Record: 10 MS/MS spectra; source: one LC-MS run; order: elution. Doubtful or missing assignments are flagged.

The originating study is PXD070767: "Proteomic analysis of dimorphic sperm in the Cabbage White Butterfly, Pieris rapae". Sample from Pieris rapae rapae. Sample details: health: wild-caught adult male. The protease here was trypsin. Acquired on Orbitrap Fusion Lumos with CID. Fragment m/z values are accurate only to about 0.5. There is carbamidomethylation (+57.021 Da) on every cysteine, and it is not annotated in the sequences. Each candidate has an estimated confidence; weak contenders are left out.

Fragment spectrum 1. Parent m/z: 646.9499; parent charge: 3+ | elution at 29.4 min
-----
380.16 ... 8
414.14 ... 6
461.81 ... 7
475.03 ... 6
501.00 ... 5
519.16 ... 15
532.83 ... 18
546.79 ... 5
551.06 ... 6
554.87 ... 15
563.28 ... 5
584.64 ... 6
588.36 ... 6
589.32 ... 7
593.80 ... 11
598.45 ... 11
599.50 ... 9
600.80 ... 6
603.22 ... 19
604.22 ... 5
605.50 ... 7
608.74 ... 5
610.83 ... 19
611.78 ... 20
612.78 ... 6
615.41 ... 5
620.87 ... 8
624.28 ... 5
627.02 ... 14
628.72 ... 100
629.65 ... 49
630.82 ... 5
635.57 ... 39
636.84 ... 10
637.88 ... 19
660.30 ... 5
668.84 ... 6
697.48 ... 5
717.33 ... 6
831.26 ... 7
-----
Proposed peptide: HGAHINEYDANNGADNAR (prob. 0.90)
Chemical formula: C78H115N29O30; Mass error: -4.4 ppm; Explained intensity: 20%; Neutral mass: 1937.828 Da
What each peak is:
- y_4+, 475.03
- b_9++, 519.16
- b_10++, 554.87
- y_6+, 603.22
- y_6+ isotope, 604.22
- b_11++, 611.78
- b_12++, 668.84
- b_13++, 697.48
- y_7+, 717.33
- y_8+, 831.26

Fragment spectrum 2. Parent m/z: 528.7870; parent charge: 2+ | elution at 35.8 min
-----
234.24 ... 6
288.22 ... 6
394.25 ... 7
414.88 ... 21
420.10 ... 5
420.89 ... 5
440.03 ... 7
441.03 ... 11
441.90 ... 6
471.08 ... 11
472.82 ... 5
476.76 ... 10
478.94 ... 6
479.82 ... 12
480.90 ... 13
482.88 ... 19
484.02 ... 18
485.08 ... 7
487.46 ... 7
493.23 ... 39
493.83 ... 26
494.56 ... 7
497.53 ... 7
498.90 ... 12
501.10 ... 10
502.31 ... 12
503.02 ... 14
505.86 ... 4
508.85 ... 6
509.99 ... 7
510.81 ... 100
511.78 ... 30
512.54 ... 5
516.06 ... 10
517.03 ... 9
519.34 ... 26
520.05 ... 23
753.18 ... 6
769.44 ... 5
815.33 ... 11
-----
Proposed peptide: SEALTHLASK (prob. 0.90)
Chemical formula: C45H77N13O16; Mass error: -1.6 ppm; Explained intensity: 8%; Neutral mass: 1055.559 Da
What each peak is:
- y_2+, 234.24
- b_5+, 502.31
- p-H2O++, 520.05
- y_7+, 769.44

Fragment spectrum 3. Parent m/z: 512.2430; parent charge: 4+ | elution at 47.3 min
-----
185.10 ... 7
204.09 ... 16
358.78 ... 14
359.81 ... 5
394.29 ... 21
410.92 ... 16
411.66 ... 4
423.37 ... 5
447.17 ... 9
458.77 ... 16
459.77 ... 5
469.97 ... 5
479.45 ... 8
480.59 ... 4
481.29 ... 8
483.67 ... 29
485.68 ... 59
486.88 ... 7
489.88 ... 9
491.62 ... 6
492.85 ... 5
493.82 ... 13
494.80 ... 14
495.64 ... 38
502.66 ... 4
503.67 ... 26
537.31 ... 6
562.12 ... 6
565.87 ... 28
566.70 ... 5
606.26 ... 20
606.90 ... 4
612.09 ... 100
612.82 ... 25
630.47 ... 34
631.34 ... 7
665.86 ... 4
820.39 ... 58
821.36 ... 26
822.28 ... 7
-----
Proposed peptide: DPPHDPQEGLDEAKENVR (prob. 0.99)
Chemical formula: C85H132N26O33; Mass error: -1.0 ppm; Explained intensity: 42%; Neutral mass: 2044.943 Da
What each peak is:
- a_2+, 185.10
- y_9+++ or y_6++, 358.78
- b_7++, 394.29
- y_7++, 423.37
- b_4+, 447.17
- b_8++, 458.77
- y_13+++, 495.64
- y_9++, 537.31
- b_5+, 562.12
- y_10++, 565.87
- y_16+++, 612.09
- y_11++, 630.47
- b_12++, 665.86

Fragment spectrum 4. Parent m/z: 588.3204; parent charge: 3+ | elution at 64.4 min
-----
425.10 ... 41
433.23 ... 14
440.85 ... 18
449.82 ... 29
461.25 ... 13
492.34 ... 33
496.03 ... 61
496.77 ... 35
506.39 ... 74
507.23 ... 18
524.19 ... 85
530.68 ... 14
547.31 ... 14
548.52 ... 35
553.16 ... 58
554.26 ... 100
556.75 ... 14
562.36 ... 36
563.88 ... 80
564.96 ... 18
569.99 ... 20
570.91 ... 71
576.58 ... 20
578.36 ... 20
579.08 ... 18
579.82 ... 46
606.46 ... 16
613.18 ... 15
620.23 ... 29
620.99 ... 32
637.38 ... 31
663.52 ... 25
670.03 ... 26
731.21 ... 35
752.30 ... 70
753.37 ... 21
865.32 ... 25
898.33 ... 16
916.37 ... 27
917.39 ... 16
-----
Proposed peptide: ATFHKDVVIDIVSYR (prob. 0.90)
Chemical formula: C81H127N21O23; Mass error: -1.1 ppm; Explained intensity: 40%; Neutral mass: 1761.939 Da
What each peak is:
- y_3+, 425.10
- y_7++, 433.23
- b_8++, 449.82
- b_9++, 506.39
- y_4+, 524.19
- b_10++, 563.88
- b_11++ or y_5-NH3+, 620.23
- y_5+, 637.38
- b_12++, 670.03
- y_6+, 752.30
- y_6+ isotope, 753.37
- y_7+, 865.32
- b_8+, 898.33

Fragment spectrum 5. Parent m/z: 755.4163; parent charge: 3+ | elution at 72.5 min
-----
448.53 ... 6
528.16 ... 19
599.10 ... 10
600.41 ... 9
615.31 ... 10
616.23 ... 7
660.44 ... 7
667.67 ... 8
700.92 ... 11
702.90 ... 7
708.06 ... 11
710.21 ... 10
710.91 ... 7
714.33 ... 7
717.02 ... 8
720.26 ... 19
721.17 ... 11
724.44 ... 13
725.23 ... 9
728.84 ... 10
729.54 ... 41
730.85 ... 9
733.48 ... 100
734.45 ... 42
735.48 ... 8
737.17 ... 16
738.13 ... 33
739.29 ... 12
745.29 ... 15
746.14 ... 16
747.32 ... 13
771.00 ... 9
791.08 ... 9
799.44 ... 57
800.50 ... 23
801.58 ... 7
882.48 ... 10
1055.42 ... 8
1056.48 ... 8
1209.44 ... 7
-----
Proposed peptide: TVKEEVLPPSEPETILVVER (prob. 0.90)
Chemical formula: C101H170N24O34; Mass error: -1.8 ppm; Explained intensity: 34%; Neutral mass: 2263.227 Da
What each peak is:
- y_5+, 615.31
- y_13-H2O++, 724.44
- y_13++, 733.48
- b_7+, 799.44
- b_7+ isotope, 800.50
- y_9+, 1055.42
- b_11+, 1209.44

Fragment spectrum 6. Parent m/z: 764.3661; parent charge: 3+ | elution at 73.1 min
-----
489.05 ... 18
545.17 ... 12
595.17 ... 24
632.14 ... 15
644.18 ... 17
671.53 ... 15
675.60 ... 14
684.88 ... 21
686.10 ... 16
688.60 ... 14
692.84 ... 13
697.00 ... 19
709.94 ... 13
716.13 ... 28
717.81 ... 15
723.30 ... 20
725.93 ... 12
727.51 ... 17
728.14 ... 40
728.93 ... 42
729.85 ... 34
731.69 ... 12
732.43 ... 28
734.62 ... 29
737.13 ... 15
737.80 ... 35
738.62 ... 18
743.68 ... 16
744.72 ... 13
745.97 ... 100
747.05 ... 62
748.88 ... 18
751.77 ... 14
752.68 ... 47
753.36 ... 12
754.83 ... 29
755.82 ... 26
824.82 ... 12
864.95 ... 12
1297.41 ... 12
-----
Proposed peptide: WAEEQPTDNIICTTSTPLSK (prob. 0.60)
Neutral mass: 2290.076 Da
What each peak is:
- y_6+, 632.14
- b_5+, 644.18
- b_6-H2O+, 723.30
- y_15++, 824.82
- b_15-H2O++, 864.95
- b_11+, 1297.41

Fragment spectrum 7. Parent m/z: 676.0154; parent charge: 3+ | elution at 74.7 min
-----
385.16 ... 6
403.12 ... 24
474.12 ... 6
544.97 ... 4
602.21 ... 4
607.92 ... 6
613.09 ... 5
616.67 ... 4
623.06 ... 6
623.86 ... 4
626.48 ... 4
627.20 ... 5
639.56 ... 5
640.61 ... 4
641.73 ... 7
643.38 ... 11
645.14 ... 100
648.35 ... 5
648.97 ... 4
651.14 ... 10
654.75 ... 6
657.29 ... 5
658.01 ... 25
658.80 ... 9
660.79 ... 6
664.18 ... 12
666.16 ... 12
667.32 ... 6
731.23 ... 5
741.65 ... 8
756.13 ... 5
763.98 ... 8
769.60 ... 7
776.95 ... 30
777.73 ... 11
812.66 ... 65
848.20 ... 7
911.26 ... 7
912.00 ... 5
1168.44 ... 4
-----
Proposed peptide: IAELEAENALLKGEAAPTEG (prob. 0.90)
Chemical formula: C87H144N22O33; Mass error: -1.1 ppm; Explained intensity: 31%; Neutral mass: 2025.024 Da
What each peak is:
- y_4-H2O+, 385.16
- y_4+, 403.12
- y_5+, 474.12
- b_12++, 648.35
- y_8+, 731.23
- b_14++, 741.65
- b_15++, 776.95
- b_16++, 812.66

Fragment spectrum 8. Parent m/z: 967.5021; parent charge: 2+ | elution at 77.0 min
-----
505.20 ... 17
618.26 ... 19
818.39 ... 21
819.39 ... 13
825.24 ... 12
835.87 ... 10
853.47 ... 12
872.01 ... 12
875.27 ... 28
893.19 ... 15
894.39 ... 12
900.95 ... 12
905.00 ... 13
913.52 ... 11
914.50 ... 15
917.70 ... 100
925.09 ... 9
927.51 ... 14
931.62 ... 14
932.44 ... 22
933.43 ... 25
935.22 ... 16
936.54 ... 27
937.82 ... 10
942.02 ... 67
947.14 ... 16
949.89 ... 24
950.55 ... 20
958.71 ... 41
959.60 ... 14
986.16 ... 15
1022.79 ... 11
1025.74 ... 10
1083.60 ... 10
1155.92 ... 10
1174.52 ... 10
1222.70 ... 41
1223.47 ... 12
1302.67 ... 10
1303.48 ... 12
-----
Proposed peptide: QVQYLQNEIAELQTTR (prob. 0.90)
Chemical formula: C83H136N24O29; Mass error: -0.4 ppm; Explained intensity: 22%; Neutral mass: 1932.990 Da
What each peak is:
- y_4+, 505.20
- y_5+, 618.26
- y_7+, 818.39
- y_7+ isotope, 819.39
- y_8-H2O+, 913.52
- y_8-NH3+, 914.50
- y_8+, 931.62
- p-H2O++, 958.71
- y_10+, 1174.52
- y_11+, 1302.67

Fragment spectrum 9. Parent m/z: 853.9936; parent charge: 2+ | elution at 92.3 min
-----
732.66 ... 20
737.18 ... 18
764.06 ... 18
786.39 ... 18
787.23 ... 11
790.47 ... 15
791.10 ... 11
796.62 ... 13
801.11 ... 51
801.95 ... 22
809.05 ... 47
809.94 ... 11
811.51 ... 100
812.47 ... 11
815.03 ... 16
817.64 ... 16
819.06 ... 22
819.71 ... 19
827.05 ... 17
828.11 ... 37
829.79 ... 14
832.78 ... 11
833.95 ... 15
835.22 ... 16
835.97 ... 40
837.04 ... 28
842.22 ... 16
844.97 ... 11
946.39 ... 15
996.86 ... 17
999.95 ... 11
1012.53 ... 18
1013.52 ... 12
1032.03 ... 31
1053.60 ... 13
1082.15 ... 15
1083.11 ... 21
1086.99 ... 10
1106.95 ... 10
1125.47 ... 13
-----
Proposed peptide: ENPQLILINLAGNGIK (prob. 0.90)
Chemical formula: C76H131N21O23; Mass error: -0.0 ppm; Explained intensity: 13%; Neutral mass: 1705.973 Da
What each peak is:
- y_14++, 732.66
- y_8+, 786.39
- y_8+ isotope, 787.23
- b_7-H2O+, 790.47
- p-H2O++, 844.97
- y_10+, 1012.53
- y_10+ isotope, 1013.52

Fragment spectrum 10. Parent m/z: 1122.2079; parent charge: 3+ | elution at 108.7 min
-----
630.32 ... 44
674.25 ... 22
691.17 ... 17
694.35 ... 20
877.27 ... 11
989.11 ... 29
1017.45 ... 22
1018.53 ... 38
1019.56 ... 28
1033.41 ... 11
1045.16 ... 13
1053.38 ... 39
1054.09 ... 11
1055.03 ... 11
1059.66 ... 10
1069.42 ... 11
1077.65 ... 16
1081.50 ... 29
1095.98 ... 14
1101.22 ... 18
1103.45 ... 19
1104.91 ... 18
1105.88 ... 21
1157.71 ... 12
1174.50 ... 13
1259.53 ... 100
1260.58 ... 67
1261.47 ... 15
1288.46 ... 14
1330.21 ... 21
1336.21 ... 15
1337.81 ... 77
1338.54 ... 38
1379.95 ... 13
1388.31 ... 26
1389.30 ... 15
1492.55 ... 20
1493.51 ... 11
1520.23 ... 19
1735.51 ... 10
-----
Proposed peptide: GGNVDFTPEELATCMLNQQPGSPNLSILSFK (prob. 0.90)
Chemical formula: C146H230N38O49S2; Mass error: -2.9 ppm; Explained intensity: 60%; Neutral mass: 3363.602 Da
What each peak is:
- y_12++, 630.32
- b_7-NH3+, 674.25
- b_7+, 691.17
- y_6+, 694.35
- y_18++, 1017.45
- y_9+, 1018.53
- y_9+ isotope, 1019.56
- b_19++, 1053.38
- y_20++, 1103.45
- b_22++, 1174.50
- y_12+, 1259.53
- y_12+ isotope, 1260.58
- b_25++, 1336.21
- y_24++, 1337.81
- b_26++ or y_25-NH3++, 1379.95
- y_25++, 1388.31
- b_28++, 1492.55